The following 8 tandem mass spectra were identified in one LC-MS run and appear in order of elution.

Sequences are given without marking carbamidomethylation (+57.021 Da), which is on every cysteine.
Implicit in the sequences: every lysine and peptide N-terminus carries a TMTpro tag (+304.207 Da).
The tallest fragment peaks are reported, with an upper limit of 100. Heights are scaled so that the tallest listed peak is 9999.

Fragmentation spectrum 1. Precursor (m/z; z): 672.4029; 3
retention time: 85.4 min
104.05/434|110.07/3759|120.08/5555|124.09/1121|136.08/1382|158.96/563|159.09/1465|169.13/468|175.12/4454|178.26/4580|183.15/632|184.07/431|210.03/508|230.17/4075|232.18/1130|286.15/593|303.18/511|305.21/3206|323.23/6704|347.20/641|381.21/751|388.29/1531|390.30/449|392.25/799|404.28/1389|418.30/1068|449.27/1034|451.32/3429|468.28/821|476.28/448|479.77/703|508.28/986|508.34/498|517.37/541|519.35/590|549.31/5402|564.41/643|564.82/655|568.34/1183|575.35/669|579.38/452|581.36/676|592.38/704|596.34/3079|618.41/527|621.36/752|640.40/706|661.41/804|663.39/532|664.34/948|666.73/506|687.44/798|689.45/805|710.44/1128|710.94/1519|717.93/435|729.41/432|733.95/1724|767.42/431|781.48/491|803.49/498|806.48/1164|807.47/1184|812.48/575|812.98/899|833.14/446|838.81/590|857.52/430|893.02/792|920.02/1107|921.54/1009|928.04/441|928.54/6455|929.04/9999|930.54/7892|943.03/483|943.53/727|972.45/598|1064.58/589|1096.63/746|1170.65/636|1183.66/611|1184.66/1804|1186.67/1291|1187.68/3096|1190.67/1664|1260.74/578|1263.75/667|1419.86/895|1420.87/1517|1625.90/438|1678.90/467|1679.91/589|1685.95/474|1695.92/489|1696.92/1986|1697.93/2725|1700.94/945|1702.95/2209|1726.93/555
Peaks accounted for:
imm F	120.08
y4	549.31
y1	175.12
tag ion	305.21
b3	596.34
b8++	733.95
y9++ 13C	710.94
y9 13C	1420.87
b9++	807.47
a3	568.34
b5	806.48
y9++	710.44
b2	449.27
y5	664.34
y11++ 13C	812.98
y9	1419.86
b1	392.25
y6	1096.63
y2-NH3	286.15
y11++	812.48
y2	303.18
precursor-NH3+++	666.73
Interpretation: SGFPLLKDFVQR, 0.99
Bond coverage: 10 of 11

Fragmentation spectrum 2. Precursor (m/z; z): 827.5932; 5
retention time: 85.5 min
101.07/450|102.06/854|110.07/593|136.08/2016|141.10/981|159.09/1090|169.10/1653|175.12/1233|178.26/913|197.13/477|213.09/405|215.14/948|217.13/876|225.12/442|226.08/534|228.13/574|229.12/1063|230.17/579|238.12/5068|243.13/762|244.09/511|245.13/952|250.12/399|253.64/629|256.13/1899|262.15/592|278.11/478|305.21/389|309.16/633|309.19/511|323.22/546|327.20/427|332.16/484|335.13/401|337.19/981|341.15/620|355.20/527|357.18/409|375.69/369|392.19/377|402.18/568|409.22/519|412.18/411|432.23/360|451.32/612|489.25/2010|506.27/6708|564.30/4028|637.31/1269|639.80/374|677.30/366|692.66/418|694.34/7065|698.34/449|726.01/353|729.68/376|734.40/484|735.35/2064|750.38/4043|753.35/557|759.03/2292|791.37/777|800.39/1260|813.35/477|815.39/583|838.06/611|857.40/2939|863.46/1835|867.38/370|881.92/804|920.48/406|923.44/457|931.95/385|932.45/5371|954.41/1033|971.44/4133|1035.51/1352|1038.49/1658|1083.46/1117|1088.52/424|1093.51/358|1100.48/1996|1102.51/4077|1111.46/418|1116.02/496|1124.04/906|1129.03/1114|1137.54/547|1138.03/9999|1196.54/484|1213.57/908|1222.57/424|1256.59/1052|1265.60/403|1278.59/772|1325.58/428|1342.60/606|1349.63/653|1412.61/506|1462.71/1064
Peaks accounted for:
y6	694.34
y4	506.27
int PAS-H2O	238.12
y8	971.44
b4	750.38
b3	564.30
y7	857.40
imm Y	136.08
y4-NH3	489.25
y9	1100.48
int PAS	256.13
b5	863.46
int AP	169.10
b7	1035.51
y5	637.31
b12++	800.39
y1	175.12
y9-NH3	1083.46
imm W	159.09
b11	1462.71
int VE	229.12
y8-NH3	954.41
int AP-CO	141.10
y2-NH3	245.13
int EL-CO	215.14
y10	1213.57
imm E	102.06
b13++	881.92
b9	1278.59
int EL	243.13
b10	1349.63
y4++	253.64
y11	1342.60
imm H	110.07
y2	262.15
int PASV	355.20
y3	409.22
int DQ	244.09
int PFS	332.16
y10-NH3	1196.54
int NY	278.11
imm Q	101.07
int EL-H2O	225.12
y11-NH3	1325.58
int LEN	357.18
b6	920.48
int NYG	335.13
int NY-CO	250.12
tag ion	305.21
y3-NH3	392.19
y6-NH3	677.30
Interpretation: GSDWLGDQDAIHYM(ox)TEQAPASVVELENYGMPFSR, 0.99
Bond coverage: 21 of 33

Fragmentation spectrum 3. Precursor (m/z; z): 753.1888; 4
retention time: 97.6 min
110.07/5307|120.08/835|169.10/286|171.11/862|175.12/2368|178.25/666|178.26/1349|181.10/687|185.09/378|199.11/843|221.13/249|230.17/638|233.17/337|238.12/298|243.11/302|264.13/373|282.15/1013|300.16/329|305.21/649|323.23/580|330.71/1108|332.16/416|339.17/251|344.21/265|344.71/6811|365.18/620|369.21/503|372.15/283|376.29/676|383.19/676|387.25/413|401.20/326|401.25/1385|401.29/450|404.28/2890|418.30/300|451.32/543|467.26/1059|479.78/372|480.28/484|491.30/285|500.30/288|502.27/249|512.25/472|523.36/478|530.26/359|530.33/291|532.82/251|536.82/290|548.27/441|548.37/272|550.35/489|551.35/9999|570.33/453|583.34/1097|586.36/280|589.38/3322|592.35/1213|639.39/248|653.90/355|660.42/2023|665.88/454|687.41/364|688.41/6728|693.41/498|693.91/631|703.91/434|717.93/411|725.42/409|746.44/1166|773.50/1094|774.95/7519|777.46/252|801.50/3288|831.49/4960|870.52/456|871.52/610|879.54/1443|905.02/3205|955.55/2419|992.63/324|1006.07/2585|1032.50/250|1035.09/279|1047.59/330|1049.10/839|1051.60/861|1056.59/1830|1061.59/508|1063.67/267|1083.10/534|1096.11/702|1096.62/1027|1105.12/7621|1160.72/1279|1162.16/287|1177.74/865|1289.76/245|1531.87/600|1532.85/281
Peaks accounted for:
b2	551.35
y20++	1105.12
y14++	774.95
b3++	344.71
b3	688.41
imm H	110.07
y15++	831.49
y10++	589.38
b4	801.50
y16++	905.02
b1	404.28
y18++	1006.07
y17++	955.55
y1	175.12
a3	660.42
y19++	1056.59
y7-NH3	879.54
b4++	401.25
y10-NH3	1160.72
b8-H2O++	592.35
y13++	746.44
a4	773.50
y20-NH3++	1096.62
int PTT-H2O	282.15
y10	1177.74
int IG	171.11
int PT	199.11
imm F	120.08
y20-H2O++	1096.11
int PT-H2O	181.10
a1	376.29
tag ion	305.21
y14-NH3	1531.87
a2	523.36
b9-H2O++	665.88
y3	401.29
int PTTTF	548.27
y12++	717.93
y11++	653.90
y19-H2O++	1047.59
int PTT	300.16
int PTTT	401.20
y8-NH3	992.63
int GGQ	243.11
y4	530.33
b6++	500.30
int PA	169.10
b6-H2O++	491.30
int GGQE	372.15
y9-NH3	1063.67
y11-NH3	1289.76
Interpretation: VFHLPTTTFIGGQEPALPLREIIR, 0.99
Bond coverage: 17 of 23

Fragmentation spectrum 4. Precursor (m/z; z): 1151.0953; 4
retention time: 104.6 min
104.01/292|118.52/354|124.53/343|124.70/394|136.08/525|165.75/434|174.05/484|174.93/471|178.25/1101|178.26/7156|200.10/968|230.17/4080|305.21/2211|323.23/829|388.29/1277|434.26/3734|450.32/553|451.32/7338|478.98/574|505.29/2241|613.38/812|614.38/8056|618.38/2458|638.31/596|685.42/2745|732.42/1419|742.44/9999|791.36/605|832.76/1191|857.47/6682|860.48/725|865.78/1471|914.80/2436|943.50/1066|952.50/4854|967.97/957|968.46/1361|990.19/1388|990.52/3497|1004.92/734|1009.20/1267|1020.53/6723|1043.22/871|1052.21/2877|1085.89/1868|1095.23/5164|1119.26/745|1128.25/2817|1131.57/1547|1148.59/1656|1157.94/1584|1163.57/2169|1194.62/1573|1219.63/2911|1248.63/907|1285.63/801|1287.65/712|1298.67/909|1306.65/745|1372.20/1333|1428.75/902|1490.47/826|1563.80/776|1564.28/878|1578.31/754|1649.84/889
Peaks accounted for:
y4	742.44
y2	614.38
y1	451.32
y6	1020.53
y5	857.47
b23+++	1095.23
b19+++	952.50
b1	434.26
b20+++ 13C	990.52
y8	1219.63
b22+++	1052.21
b24+++	1128.25
y3	685.42
b3	618.38
b18+++	914.80
b2	505.29
tag ion	305.21
b8	1163.57
y7	1148.59
b26+++	1194.62
y7-NH3	1131.57
b17+++	865.78
b4	732.42
b20+++	990.19
b14++ 13C	968.46
b21+++	1009.20
b16+++	832.76
int AQ	200.10
b14++	967.97
b16++	1248.63
b5	860.48
imm Y	136.08
Interpretation: EAINQGMDEELERDEKVFLLGEEVAQYDGAYK, 0.99
Bond coverage: 23 of 31

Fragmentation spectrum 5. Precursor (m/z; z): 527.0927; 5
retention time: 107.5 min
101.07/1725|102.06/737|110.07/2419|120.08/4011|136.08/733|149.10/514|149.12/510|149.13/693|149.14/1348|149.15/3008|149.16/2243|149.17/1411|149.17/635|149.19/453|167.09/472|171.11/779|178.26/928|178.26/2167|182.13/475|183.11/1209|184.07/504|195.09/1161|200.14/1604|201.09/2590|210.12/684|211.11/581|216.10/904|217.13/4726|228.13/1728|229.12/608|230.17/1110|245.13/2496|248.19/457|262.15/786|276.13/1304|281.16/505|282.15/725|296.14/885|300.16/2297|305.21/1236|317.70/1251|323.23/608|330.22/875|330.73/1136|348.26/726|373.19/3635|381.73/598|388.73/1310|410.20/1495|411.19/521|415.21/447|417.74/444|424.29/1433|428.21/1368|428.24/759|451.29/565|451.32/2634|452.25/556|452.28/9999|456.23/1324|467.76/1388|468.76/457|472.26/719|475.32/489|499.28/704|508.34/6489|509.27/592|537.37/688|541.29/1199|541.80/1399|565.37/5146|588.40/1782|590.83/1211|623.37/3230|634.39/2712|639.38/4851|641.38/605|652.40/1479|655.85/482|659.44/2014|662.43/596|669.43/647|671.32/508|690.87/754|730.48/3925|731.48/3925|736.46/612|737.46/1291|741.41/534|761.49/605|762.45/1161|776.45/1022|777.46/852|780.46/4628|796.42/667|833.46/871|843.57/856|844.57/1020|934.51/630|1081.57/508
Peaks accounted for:
b1	452.28
y2	508.34
b2	565.37
y3	639.38
b4	780.46
imm F	120.08
int QPF	373.19
b3-H2O	634.39
y1	451.32
imm H	110.07
int VAE	300.16
imm Q	101.07
b3	652.40
a1	424.29
y7++ 13C	541.80
y6++	467.76
int QVAE	428.21
y4++	388.73
tag ion	305.21
y8++	590.83
y7++	541.29
b4-H2O	762.45
y4	776.45
int TGH	296.14
y5	833.46
y10++	690.87
imm E	102.06
int VAE-H2O	282.15
int PFQV	472.26
a2	537.37
y6	934.51
y7	1081.57
Interpretation: FLSQPFQVAEVFTGHMGK, 0.99
Bond coverage: 13 of 17

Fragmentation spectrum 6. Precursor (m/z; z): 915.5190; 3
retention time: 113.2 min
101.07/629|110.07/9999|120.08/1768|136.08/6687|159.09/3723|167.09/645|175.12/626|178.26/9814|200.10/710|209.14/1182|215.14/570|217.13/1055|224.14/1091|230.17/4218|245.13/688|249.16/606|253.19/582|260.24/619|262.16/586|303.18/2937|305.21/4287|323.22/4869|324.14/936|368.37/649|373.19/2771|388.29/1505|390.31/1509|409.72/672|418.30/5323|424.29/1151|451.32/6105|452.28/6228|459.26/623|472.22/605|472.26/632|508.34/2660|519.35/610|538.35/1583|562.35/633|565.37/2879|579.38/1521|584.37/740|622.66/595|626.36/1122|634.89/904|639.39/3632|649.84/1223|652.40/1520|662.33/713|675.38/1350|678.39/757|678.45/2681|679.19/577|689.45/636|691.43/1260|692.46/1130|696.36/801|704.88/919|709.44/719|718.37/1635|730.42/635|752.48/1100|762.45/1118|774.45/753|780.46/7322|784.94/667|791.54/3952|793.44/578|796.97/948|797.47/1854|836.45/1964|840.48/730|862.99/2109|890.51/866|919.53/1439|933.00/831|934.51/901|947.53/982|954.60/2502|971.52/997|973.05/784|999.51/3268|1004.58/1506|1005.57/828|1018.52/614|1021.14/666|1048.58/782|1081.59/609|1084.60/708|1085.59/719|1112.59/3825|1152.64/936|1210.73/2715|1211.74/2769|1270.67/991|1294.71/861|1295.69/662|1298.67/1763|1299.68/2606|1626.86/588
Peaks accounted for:
imm H	110.07
imm Y	136.08
b1	452.28
y1	451.32
tag ion	305.21
b7	1112.59
imm W	159.09
y3	639.39
b6	999.51
y8 13C	1211.74
y8	1210.73
b8 13C	1299.68
b5	836.45
imm F	120.08
b8	1298.67
b9++	718.37
y2	538.35
a1	424.29
y4	752.48
a6	971.52
a8	1270.67
a7 13C	1085.59
a7	1084.60
int PLTF	459.26
Interpretation: FPETGYLWHVPLTFITSK, 0.99
Bond coverage: 11 of 17

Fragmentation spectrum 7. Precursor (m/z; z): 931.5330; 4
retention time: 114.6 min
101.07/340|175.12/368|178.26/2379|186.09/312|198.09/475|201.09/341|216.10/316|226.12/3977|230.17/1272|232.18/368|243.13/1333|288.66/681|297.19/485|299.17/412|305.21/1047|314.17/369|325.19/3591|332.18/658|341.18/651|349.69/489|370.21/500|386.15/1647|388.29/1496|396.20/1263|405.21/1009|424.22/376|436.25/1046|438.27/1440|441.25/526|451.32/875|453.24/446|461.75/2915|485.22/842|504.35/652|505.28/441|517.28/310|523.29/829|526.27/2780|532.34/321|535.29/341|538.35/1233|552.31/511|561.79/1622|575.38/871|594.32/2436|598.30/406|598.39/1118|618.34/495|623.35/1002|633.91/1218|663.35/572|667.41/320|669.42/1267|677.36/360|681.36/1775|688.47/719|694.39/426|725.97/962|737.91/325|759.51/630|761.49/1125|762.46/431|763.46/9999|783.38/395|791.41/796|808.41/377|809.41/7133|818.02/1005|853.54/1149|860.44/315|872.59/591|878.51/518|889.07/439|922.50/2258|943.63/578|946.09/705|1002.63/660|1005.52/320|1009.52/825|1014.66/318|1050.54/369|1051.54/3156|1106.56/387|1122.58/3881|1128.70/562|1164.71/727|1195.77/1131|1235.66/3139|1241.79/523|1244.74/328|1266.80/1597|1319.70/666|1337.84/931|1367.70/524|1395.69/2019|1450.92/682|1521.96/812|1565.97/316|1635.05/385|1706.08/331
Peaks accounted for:
y4	763.46
b5	809.41
int PQ	226.12
b8	1122.58
int PQV	325.19
b7	1051.54
b9	1235.66
b3	594.32
b6	922.50
b10	1395.69
b4	681.36
int CPQ	386.15
y6	1266.80
int PQVI	438.27
int LE	243.13
y7++	669.42
y2	538.35
y6++	633.91
y11++	853.54
y5	1195.77
y9++	761.49
y5++	598.39
tag ion	305.21
b1	436.25
y10++	818.02
int PQVINA	623.35
y8++	725.97
y7	1337.84
y1	451.32
int AAK	575.38
int CPQV	485.22
b2	523.29
y9	1521.96
b5-H2O	791.41
y17++	1164.71
int LAAK	688.47
y13++	946.09
y8	1450.92
y14++	1002.63
int AK	504.35
b4-H2O	663.35
a10	1367.70
int PQVIN	552.31
int INAA	370.21
int SQ-H2O	198.09
b2-H2O	505.28
y12++	889.07
int INA	299.17
y10	1635.05
int LEA	314.17
int EA	201.09
imm Q	101.07
y11	1706.08
y18++	1244.74
int SQ	216.10
int NA	186.09
Interpretation: MSASQLEALCPQVINAALALAAKPQSK, 0.99
Bond coverage: 23 of 26

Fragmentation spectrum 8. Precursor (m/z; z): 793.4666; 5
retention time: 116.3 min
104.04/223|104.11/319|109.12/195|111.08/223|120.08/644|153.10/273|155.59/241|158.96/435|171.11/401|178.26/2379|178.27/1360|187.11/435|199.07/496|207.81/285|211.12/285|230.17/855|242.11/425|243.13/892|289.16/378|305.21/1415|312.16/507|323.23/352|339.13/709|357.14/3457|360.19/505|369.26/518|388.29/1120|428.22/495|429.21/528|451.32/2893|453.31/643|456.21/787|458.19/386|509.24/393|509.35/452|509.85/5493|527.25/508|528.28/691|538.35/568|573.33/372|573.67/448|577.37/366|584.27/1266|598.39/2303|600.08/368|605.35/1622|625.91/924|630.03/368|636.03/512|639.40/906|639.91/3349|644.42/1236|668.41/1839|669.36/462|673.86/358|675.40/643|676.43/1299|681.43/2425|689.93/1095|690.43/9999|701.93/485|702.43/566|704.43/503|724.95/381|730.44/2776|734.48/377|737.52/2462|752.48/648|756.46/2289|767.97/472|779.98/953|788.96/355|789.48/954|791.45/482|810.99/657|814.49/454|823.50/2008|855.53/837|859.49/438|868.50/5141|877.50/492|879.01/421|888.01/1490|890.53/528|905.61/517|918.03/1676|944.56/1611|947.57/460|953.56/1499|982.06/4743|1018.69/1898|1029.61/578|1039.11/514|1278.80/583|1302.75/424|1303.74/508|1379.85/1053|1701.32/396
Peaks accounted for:
b7++	690.43
b4++	509.85
b11++	868.50
b14++	982.06
int PGSD	357.14
b6++	639.91
y1	451.32
y8++	730.44
b1	737.52
b7-H2O++	681.43
y2	598.39
y4	756.46
y10++	823.50
b4	1018.69
b12++	918.03
int GDK	605.35
y12++	944.56
b13++	953.56
y11++	888.01
tag ion	305.21
y6++	644.42
b7	1379.85
y9++	779.98
int IE	243.13
y5	855.53
int PGSDV	456.21
b10++	810.99
imm F	120.08
b3++	453.31
b6	1278.80
y14++	1029.61
y7++ 13C	702.43
b1++	369.26
b3	905.61
int PGSDVA	527.25
int VGDK	704.43
y7++	701.93
y10-H2O++	814.49
b11-H2O++	859.49
int SV	187.11
int PGS	242.11
y11-H2O++	879.01
int VA	171.11
Interpretation: KPALPYTPGSDVAGIIESVGDKVSAFK, 0.99
Bond coverage: 21 of 26

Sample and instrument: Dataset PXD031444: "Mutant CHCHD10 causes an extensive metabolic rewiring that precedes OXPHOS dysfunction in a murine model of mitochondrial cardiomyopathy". Derived from Mus musculus. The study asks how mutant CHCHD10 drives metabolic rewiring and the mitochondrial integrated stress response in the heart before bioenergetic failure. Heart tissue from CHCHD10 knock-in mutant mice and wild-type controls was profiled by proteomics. Recorded for this sample: material: heart. The digesting enzyme was trypsin. Tandem mass spectra were obtained on Orbitrap Fusion Lumos by means of HCD fragmentation.